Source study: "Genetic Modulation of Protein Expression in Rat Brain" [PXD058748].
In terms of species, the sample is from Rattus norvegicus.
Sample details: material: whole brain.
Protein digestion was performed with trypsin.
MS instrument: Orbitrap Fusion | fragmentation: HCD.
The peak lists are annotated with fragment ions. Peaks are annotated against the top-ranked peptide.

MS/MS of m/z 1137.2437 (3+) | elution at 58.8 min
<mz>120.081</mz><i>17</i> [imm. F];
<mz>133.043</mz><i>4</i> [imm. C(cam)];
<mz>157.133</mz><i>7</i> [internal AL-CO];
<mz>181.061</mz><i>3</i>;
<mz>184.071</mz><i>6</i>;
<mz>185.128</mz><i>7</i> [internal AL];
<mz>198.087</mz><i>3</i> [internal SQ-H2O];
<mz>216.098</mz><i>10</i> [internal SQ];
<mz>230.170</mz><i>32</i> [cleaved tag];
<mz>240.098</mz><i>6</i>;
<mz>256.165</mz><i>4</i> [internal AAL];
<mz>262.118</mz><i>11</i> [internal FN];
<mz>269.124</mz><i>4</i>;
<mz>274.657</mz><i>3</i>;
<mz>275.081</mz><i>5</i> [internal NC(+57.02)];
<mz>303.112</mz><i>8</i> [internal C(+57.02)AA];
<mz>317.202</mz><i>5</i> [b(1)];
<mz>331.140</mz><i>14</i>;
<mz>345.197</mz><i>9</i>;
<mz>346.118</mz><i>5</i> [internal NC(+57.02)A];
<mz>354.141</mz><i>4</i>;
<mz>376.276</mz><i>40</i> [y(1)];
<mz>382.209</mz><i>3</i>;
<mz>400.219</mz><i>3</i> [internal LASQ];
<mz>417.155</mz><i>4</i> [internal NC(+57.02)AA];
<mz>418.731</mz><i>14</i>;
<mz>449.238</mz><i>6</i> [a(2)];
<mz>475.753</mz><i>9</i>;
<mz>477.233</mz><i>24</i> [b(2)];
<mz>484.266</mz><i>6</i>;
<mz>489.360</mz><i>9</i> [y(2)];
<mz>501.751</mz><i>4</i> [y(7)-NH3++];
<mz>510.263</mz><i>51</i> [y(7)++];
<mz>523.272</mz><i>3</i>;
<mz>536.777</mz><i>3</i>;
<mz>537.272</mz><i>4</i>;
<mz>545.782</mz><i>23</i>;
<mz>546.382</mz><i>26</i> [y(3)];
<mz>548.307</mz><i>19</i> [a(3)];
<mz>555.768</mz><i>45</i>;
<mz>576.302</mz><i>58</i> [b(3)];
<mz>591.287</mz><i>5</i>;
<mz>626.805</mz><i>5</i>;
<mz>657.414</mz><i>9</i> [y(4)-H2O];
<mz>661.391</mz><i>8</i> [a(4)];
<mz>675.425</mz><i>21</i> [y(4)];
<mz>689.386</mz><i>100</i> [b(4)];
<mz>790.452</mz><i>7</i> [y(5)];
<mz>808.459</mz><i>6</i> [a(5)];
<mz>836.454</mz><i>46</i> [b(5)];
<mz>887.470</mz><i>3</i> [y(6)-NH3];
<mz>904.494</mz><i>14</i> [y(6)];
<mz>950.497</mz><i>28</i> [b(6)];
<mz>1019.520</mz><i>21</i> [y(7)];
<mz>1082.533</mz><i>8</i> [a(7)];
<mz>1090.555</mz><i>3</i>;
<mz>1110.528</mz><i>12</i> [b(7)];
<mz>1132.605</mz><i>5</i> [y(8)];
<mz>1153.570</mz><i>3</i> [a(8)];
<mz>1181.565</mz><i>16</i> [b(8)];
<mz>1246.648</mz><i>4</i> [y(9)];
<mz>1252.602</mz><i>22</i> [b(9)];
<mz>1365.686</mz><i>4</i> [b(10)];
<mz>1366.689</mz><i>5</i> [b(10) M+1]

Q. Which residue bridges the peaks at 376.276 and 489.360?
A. It works out to 113.084, which fits leucine or isoleucine (L/I) (residue mass 113.084).

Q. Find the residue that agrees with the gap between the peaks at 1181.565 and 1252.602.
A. The gap amounts to 71.037; the matching residue is alanine (A) at residue mass 71.037.

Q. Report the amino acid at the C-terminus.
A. Lysine, written K.

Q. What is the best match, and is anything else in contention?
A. (+229.16)-SC(+57.02)VLFNC(+57.02)AALASQIAAEQNLDNDEGLK(+229.16) 0.99